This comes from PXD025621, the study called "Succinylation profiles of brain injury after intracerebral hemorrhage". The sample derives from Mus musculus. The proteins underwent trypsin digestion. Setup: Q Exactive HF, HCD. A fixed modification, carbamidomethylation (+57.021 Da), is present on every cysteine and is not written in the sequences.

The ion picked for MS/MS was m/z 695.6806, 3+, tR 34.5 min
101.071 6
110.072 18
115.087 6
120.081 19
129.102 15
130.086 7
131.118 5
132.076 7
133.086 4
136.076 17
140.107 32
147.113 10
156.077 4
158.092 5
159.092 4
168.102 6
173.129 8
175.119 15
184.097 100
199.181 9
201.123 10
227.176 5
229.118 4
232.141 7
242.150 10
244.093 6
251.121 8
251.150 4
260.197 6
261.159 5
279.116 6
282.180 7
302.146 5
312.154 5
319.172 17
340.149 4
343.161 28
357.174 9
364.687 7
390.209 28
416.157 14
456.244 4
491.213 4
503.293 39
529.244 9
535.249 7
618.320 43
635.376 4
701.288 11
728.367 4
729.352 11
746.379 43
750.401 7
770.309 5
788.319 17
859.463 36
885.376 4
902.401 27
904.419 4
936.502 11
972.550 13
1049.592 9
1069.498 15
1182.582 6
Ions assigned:
175.119	y1 +R
232.141	y2 +G
319.172	y3 +S
390.209	y4 +A
503.293	y5 +I
618.320	y6 +D
746.379	y7 +Q
859.463	y8 +L
972.550	y9 +I
416.157	b3 +YDH
529.244	b4 +L
701.288	b6 +GD
788.319	b7 +S
885.376	b8 +P
158.092	y1-17
302.146	y3-17
728.367	y7-18
729.352	y7-17
364.687	y7-18^2+
770.309	b7-18
199.181	internal IL-28
201.123	internal DI-28
227.176	internal IL
229.118	internal DI
242.150	internal LQ
244.093	internal QD
251.150	internal HL
357.174	internal LQD
101.071	imm(Q)
110.072	imm(H)
136.076	imm(Y)
Candidates, best first:
#1 YDHLGDSPK[Succinyl]ILQDIASGR | 99%
Modified residues: succinylation on K9; Formula: C90H141N25O32; Monoisotopic mass: 2084.0174 Da; Share of listed intensity explained: 52%; Backbone bonds with an ion: 14 of 17; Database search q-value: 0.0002; Protein: NADH-ubiquinone oxidoreductase 75 kDa subunit, mitochondrial (Ndufs1, Q91VD9); Location: 442-459; Protein's organism: Mus musculus; Precursor neutral mass: 2084.020 Da; Stretches of unproven order: Y1-H3, G5-D6